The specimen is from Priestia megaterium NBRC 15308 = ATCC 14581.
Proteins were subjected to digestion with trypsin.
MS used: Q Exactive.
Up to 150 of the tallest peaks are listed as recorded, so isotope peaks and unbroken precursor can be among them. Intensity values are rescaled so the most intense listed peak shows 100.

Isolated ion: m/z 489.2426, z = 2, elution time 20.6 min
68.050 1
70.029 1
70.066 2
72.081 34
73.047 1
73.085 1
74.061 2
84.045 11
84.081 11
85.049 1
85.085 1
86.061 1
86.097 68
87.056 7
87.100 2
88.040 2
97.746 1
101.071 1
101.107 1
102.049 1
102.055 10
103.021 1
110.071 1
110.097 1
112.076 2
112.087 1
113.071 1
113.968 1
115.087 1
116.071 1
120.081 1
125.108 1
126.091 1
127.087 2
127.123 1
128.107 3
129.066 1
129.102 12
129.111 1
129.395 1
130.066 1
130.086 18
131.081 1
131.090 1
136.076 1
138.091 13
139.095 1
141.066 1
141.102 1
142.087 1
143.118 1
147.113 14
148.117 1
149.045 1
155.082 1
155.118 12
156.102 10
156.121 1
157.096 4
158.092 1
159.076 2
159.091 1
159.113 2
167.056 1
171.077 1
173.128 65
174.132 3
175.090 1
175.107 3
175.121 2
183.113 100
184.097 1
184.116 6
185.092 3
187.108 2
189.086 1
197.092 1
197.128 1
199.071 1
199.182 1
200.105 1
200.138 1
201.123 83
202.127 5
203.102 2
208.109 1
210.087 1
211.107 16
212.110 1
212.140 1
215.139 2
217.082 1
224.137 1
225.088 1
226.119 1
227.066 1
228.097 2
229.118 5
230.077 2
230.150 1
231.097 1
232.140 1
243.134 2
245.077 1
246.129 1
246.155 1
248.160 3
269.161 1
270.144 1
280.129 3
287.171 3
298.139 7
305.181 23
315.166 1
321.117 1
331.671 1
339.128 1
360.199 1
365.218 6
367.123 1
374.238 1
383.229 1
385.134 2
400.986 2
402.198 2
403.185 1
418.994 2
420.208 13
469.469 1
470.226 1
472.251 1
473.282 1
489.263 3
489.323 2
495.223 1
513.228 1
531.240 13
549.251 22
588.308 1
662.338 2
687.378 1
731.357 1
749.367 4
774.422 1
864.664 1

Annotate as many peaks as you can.
147.113 -> y1, 248.160 -> y2, 305.181 -> y3, 420.208 -> y4, 549.251 -> y5, 662.338 -> y6, 331.671 -> y6++, 749.367 -> y7, 229.118 -> b2, 129.102 -> y1-H2O, 130.086 -> y1-NH3, 230.150 -> y2-H2O, 287.171 -> y3-H2O, 402.198 -> y4-H2O, 403.185 -> y4-NH3, 531.240 -> y5-H2O, 731.357 -> y7-H2O, 211.107 -> b2-H2O, 298.139 -> b3-H2O, 102.055 -> a1, 201.123 -> a2, 131.081 -> int. GT-CO, 141.066 -> int. GT-H2O, 159.076 -> int. GT, 159.113 -> int. VS-CO, 187.108 -> int. VS, 215.139 -> int. LE-CO, 217.082 -> int. ED-CO, 227.066 -> int. ED-H2O, 243.134 -> int. LE, 245.077 -> int. ED, 72.081 -> immonium V, 74.061 -> immonium T, 84.045 -> immonium E-H2O, 84.081 -> immonium K-NH3, 86.097 -> immonium L/I, 88.040 -> immonium D, 101.107 -> immonium K, 73.085 -> immonium V iso1, 85.049 -> immonium E-H2O iso1, 85.085 -> immonium K-NH3 iso1, 87.100 -> immonium L/I iso1, 131.090 -> y1-NH3 iso1, 148.117 -> y1 iso1, 202.127 -> a2 iso1, 212.110 -> b2-H2O iso1

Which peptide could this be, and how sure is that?
EVSLEDGTK (0.99)
Probable co-eluting peptide: TTSVDLANR (2+, m/z 488.76): 175.121 -> y1, 203.102 -> b2, 360.199 -> y3, 473.282 -> y4, 588.308 -> y5, 687.378 -> y6